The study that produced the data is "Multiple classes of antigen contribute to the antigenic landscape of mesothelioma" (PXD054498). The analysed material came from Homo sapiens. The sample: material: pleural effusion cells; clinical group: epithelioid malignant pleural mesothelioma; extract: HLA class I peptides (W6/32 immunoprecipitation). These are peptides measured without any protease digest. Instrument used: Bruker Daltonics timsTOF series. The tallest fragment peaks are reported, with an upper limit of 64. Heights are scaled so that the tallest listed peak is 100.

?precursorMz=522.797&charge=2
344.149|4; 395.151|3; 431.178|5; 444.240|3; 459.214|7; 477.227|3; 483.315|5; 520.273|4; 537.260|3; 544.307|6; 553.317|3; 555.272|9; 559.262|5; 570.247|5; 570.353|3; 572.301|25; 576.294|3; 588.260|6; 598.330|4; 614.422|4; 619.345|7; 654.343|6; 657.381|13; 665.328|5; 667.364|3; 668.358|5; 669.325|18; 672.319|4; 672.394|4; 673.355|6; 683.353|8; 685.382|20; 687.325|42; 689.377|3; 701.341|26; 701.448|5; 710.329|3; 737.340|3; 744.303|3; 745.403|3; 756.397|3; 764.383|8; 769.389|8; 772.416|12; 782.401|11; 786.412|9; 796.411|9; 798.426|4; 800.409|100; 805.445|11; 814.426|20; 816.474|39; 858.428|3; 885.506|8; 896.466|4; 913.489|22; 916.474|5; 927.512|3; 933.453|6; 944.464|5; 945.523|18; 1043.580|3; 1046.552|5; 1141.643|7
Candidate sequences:
#1 VEDSKQLIL (0.99)
PTMs: none; Formula: C46H81N11O16; Explained intensity: 49%; Cleavages seen: 8 of 8; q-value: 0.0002; Protein match: Trafficking protein particle complex subunit 8 (TRAPPC8, Q9Y2L5); Neutral mass: 1043.579 Da
Annotation:
y5+	614.422
y6+	701.448
y7+	816.474
y8+	945.523
b3+	344.149
b4+	431.178
b5+	559.262
b6+	687.325
b7+	800.409
b8+	913.489
y8-H2O+	927.512
b6-H2O+	669.325
b7-H2O+	782.401
b8-NH3+	896.466
a7+	772.416
a8+	885.506
DSKQ internal	459.214